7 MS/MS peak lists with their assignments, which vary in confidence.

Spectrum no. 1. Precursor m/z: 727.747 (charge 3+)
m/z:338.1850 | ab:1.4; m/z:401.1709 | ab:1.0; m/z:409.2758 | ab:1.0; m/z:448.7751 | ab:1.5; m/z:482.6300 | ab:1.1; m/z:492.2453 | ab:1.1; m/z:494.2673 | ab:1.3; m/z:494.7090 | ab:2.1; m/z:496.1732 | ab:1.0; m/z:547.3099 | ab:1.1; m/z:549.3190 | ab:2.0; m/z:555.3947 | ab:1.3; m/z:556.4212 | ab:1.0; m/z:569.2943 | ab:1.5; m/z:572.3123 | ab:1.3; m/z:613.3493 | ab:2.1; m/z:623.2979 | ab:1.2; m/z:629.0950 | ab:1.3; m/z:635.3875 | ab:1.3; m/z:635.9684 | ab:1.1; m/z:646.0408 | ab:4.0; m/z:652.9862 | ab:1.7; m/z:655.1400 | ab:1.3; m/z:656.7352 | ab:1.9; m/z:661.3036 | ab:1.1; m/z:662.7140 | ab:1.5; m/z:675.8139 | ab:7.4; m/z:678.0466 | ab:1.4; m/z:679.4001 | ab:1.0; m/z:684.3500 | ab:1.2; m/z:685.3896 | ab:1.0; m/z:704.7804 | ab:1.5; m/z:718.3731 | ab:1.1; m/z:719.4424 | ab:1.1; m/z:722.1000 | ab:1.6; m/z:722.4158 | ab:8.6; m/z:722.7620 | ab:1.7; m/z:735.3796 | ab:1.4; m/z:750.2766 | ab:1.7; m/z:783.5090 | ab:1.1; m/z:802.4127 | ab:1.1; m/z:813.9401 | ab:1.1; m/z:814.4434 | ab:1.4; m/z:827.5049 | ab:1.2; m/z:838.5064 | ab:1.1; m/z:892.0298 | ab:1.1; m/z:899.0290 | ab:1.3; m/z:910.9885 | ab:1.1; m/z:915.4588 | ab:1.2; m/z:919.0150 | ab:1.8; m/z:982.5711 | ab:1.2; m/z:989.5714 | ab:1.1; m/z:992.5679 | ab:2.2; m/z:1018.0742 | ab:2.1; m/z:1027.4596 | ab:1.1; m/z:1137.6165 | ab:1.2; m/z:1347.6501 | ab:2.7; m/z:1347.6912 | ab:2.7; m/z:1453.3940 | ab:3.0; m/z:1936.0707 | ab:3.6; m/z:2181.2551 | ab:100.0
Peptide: unassigned
Precursor neutral mass: 2180.219 Da

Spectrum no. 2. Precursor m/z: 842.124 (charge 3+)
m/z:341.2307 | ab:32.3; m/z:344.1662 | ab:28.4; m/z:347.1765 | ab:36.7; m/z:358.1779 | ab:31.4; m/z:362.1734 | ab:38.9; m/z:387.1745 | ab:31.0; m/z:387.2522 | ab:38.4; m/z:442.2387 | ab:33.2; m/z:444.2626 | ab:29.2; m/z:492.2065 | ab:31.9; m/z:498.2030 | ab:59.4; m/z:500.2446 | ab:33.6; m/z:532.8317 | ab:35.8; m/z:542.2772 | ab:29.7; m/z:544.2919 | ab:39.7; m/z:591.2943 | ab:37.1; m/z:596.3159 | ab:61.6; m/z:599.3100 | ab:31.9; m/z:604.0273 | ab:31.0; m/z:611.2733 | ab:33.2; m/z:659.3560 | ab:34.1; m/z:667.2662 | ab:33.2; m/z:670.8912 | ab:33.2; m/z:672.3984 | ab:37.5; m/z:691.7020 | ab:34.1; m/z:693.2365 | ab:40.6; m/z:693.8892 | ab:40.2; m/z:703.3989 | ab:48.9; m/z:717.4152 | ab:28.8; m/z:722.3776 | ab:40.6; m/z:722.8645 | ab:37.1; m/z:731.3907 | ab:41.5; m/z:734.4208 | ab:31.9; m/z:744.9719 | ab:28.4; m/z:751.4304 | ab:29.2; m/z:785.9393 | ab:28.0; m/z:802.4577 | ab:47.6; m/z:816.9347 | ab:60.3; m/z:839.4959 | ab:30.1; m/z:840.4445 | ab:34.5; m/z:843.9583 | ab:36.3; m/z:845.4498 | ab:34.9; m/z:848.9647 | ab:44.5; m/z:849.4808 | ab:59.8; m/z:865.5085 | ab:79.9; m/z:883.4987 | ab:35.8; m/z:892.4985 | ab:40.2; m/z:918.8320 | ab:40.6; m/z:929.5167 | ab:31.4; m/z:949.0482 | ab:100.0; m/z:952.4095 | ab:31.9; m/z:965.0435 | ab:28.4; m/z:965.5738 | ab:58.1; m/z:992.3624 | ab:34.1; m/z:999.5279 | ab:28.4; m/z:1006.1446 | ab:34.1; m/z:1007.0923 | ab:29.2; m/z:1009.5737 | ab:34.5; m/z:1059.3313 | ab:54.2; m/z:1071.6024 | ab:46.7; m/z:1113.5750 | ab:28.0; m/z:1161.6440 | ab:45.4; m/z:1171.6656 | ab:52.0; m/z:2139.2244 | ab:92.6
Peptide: NAEAELLSKYPTSGVVLRPGFIY (80%)
Precursor neutral mass: 2523.350 Da
Peaks accounted for:
mz,ion
344.1662,YPT-H2O internal
362.1734,YPT internal
442.2387,y3
596.3159,y5
611.2733,b6-NH3
659.3560,b12 2+
703.3989,y13 2+
722.3776,b14-H2O 2+
722.8645,b14-NH3 2+
848.9647,y15 2+
865.5085,y7
883.4987,y16-H2O 2+
892.4985,y16 2+
949.0482,y17 2+
965.0435,b18 2+
1161.6440,y21-NH3 2+
2139.2244,y19

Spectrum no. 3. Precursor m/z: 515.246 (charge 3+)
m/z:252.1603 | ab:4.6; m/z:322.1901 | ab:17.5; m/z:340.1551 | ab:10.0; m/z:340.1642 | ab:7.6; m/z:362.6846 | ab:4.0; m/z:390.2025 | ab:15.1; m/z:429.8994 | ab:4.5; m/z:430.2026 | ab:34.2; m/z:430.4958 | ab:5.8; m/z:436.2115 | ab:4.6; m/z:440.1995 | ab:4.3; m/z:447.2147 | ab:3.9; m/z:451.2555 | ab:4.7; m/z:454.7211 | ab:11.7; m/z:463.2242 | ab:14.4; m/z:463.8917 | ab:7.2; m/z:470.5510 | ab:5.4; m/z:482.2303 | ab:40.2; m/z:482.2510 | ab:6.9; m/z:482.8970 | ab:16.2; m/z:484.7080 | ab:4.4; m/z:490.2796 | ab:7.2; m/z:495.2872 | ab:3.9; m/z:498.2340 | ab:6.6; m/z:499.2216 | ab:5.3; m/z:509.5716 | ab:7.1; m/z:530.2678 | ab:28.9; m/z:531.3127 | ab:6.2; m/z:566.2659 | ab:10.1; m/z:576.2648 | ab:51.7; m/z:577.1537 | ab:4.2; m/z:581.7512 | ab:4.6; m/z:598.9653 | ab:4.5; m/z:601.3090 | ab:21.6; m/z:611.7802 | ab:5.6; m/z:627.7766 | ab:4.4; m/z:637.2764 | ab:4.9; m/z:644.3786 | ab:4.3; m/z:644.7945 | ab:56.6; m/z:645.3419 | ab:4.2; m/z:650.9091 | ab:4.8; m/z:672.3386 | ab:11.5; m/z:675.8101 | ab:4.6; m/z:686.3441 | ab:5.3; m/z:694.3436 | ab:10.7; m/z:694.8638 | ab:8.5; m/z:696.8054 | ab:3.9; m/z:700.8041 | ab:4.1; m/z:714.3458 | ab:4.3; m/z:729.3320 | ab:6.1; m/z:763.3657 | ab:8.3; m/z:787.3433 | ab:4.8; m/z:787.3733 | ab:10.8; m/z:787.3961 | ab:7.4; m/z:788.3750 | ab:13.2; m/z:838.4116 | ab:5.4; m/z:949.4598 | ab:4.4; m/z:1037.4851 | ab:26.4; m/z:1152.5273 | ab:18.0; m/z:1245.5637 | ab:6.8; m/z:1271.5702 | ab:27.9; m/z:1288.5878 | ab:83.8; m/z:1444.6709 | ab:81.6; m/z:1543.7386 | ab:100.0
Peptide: VGVHNEEGRDEFR (99%)
Cleavages seen: 9 of 12 | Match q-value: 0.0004 | Precursor neutral mass: 1542.716 Da
Peaks accounted for:
mz,ion
322.1901,y2
390.2025,y6 2+
430.2026,y10 3+
454.7211,y7 2+
463.2242,y11 3+
482.2303,y12 3+
509.5716,precursor-NH3 3+
566.2659,y4
576.2648,y9 2+
611.7802,b11 2+
644.7945,y10 2+
694.3436,y11 2+
1037.4851,y8
1271.5702,y10-NH3
1288.5878,y10
1444.6709,y12
1543.7386,precursor

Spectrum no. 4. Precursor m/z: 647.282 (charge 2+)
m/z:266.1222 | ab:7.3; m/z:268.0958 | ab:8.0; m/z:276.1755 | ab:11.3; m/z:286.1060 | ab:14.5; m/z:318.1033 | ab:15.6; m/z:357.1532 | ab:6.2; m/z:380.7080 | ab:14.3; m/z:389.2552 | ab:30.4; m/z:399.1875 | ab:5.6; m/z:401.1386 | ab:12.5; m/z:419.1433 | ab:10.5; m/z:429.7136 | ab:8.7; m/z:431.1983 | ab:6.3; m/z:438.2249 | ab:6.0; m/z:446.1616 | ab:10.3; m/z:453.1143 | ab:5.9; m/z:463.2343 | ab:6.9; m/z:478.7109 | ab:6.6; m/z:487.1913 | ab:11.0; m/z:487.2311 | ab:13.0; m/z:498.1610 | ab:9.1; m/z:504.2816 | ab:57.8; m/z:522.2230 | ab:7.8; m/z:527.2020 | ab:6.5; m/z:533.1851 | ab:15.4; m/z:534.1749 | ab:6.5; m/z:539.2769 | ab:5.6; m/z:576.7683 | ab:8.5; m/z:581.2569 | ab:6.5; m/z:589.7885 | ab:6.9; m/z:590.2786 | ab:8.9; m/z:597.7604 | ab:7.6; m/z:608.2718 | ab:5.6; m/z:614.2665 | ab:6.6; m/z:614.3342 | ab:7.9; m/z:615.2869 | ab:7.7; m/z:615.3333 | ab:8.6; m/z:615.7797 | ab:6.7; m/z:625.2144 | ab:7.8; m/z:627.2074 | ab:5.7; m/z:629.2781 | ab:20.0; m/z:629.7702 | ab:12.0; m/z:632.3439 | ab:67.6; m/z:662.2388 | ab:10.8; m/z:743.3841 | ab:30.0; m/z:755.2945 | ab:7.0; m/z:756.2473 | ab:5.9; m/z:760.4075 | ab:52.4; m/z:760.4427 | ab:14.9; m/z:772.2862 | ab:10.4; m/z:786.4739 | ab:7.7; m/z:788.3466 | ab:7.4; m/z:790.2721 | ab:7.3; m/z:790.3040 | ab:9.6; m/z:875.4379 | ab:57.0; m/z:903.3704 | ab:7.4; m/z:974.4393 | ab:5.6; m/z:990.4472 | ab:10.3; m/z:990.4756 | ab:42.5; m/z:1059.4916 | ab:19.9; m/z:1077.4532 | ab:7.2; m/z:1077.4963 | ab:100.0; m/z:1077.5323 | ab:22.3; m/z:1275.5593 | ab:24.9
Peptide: DTSDDQQDITR (99%)
Cleavages seen: 8 of 10 | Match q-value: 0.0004 | Precursor neutral mass: 1292.549 Da
Peaks accounted for:
mz,ion
276.1755,y2
286.1060,b3-H2O
380.7080,y6 2+
389.2552,y3
401.1386,b4-H2O
419.1433,b4
429.7136,y7-NH3 2+
438.2249,y7 2+
504.2816,y4
534.1749,b5
581.2569,y10-NH3 2+
614.3342,y5-H2O
632.3439,y5
662.2388,b6
743.3841,y6-NH3
760.4075,y6
772.2862,b7-H2O
790.2721,b7
875.4379,y7
990.4472,y8
1059.4916,y9-H2O
1077.4963,y9

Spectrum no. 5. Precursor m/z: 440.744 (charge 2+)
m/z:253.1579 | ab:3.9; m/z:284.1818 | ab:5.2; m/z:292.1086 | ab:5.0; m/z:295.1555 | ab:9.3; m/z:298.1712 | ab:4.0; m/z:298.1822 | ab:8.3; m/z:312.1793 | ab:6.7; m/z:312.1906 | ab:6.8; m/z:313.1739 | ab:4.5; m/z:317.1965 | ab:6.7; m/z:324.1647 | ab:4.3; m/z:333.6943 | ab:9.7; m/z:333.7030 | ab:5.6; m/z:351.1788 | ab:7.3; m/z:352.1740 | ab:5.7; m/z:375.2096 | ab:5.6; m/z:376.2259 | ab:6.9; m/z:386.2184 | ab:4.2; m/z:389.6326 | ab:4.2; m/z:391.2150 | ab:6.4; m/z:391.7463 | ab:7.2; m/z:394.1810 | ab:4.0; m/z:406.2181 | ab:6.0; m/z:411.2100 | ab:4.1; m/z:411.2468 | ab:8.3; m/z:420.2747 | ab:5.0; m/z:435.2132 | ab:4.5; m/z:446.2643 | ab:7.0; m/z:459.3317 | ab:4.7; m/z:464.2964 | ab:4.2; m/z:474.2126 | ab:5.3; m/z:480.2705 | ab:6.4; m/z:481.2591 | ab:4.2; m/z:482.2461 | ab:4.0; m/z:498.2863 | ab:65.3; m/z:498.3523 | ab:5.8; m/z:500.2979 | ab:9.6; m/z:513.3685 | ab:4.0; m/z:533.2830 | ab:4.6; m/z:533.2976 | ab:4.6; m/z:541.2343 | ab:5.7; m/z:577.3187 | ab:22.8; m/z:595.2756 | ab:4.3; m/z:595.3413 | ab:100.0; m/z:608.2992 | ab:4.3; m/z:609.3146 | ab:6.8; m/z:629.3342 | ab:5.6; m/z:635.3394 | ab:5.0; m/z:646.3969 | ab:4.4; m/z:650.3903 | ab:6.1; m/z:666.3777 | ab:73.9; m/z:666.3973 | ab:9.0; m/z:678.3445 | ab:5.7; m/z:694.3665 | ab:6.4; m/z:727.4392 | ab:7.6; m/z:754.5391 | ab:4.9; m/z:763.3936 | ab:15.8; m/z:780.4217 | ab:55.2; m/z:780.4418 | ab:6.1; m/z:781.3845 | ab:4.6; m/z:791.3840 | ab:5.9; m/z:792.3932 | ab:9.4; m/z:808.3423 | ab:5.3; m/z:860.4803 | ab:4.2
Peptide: VNAPSVHR isolated at M+1 (99%)
Cleavages seen: 6 of 7 | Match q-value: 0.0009 | Precursor neutral mass: 879.473 Da (M+1 peak)
Peaks accounted for:
mz,ion
295.1555,y2-NH3
298.1712,y5 2+
312.1793,y2
333.6943,y6 2+
411.2468,y3
480.2705,y4-H2O
481.2591,y4-NH3
498.2863,y4
577.3187,y5-H2O
595.3413,y5
666.3777,y6
763.3936,y7-NH3
780.4217,y7

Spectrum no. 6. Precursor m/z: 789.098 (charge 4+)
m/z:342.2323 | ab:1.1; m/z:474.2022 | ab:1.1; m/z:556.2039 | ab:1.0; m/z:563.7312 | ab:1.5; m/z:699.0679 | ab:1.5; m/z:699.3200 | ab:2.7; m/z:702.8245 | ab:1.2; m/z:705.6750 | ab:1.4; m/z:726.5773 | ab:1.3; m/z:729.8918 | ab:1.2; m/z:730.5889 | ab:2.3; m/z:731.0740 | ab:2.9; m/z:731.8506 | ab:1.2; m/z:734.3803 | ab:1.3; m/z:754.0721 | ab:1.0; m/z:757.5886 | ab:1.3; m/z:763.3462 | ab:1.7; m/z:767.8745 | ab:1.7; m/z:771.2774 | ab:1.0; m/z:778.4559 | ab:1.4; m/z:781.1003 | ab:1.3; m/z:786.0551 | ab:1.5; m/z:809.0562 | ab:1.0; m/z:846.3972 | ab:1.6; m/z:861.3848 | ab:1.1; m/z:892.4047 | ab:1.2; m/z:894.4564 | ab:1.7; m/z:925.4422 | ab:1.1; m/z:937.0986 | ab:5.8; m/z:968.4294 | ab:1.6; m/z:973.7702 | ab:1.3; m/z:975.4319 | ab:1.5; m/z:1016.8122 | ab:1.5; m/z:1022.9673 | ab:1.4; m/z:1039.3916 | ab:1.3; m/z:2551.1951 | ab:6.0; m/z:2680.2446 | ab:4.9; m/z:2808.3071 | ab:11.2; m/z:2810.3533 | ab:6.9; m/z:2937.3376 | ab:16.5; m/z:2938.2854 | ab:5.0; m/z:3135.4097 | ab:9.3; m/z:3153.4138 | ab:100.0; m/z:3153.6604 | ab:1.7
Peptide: unidentified
Precursor neutral mass: 3152.363 Da

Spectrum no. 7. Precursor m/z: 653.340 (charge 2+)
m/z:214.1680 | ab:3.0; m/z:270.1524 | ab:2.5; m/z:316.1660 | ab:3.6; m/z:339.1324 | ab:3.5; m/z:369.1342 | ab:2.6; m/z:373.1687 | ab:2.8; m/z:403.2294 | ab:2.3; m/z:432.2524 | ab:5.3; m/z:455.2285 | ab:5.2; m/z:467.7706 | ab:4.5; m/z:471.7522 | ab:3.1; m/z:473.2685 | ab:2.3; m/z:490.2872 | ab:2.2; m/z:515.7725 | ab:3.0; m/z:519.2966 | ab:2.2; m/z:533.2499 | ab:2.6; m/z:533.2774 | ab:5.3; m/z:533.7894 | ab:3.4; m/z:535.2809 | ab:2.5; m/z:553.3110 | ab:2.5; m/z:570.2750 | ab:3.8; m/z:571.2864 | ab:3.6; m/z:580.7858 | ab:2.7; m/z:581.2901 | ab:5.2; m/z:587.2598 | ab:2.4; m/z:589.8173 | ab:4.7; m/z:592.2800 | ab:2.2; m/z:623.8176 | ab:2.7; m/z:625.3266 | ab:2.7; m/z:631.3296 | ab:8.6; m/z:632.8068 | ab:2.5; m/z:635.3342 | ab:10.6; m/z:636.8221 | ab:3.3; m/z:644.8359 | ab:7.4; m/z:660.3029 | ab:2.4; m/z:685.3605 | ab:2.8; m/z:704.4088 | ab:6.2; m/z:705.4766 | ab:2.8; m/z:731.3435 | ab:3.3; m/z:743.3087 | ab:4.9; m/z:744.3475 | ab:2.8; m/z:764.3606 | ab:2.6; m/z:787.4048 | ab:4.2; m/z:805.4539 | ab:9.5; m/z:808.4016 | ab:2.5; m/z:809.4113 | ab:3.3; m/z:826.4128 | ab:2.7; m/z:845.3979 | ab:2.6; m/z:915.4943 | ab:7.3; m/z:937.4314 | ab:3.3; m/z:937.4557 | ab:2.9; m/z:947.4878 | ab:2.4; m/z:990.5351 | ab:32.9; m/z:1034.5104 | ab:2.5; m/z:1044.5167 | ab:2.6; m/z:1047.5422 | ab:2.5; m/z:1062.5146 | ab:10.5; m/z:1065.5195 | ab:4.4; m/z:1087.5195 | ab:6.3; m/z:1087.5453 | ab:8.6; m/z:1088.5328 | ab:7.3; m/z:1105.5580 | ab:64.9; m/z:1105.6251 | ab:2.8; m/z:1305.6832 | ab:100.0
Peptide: SIDGQTK[Carbamidomethyl]SSTPK (75%)
Precursor neutral mass: 1304.665 Da
Peaks accounted for:
mz,ion
373.1687,b4
403.2294,y7 2+
432.2524,y4
571.2864,b11-H2O 2+
644.8359,precursor-NH3 2+
704.4088,y6
787.4048,b7
805.4539,y7
915.4943,y8-H2O
990.5351,y9
1044.5167,b10-H2O
1062.5146,b10
1087.5453,y10-H2O
1088.5328,y10-NH3
1105.5580,y10
1305.6832,precursor

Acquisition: Organism of origin: Arabidopsis thaliana. The study seeks proteins that interact with the kinase BSK1 in Arabidopsis. The sample: material: seedlings; time: 10 days; extract: anti-GFP immunoprecipitation. Protease used: trypsin. For these measurements the instrument was timsTOF Pro and fragmentation was done by CID.